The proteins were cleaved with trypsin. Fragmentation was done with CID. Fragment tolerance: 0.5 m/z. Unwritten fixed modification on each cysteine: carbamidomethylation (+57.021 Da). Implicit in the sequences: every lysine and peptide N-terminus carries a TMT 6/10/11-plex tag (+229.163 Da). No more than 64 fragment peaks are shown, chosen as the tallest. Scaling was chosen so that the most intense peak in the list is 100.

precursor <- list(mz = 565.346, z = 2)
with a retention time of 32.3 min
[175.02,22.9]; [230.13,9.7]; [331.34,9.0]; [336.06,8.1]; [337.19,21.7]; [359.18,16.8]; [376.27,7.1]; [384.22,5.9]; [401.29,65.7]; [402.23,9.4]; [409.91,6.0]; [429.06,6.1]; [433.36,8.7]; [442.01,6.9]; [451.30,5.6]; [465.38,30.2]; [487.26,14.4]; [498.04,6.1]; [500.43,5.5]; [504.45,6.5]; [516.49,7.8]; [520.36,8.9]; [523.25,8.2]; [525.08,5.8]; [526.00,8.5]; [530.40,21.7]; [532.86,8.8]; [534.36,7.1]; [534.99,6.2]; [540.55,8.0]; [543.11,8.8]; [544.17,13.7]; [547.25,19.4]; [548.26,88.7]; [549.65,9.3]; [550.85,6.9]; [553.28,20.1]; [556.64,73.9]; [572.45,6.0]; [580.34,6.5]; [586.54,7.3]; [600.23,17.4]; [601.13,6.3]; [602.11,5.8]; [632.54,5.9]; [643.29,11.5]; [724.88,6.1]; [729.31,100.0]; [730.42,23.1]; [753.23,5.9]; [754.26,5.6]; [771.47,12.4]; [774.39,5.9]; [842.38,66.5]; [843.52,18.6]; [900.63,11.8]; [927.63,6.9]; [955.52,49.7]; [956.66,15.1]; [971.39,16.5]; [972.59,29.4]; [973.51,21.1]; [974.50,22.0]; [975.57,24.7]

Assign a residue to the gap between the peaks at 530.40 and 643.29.
That is a gap of 112.89, so it matches leucine or isoleucine (L/I) (residue mass 113.08).

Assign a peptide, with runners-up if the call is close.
{"EQLEILR": "95%"}

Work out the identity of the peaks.
y1 = 175.02; y3 = 401.29; y4 = 530.40; y5 = 643.29; y6 = 771.47; b1 = 359.18; b2 = 487.26; b3 = 600.23; b4 = 729.31; b5 = 842.38; b6 = 955.52; y3-NH3 = 384.22; a3 = 572.45; a6 = 927.63; precursor-H2O++ = 556.64; y3 isotope = 402.23; b3 isotope = 601.13; b4 isotope = 730.42; b5 isotope = 843.52; b6 isotope = 956.66

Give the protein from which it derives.
Centrosomal protein of 89 kDa (CEP89, Q96ST8), residues 488 to 494; it is shared, with other genes numbering 1.

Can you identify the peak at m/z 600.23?
The peak at m/z 600.23 is b3: the first 3 residues (EQL), charge 1+.

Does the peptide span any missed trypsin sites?
There are none.

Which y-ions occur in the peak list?
y1, y3, y4, y5 and y6.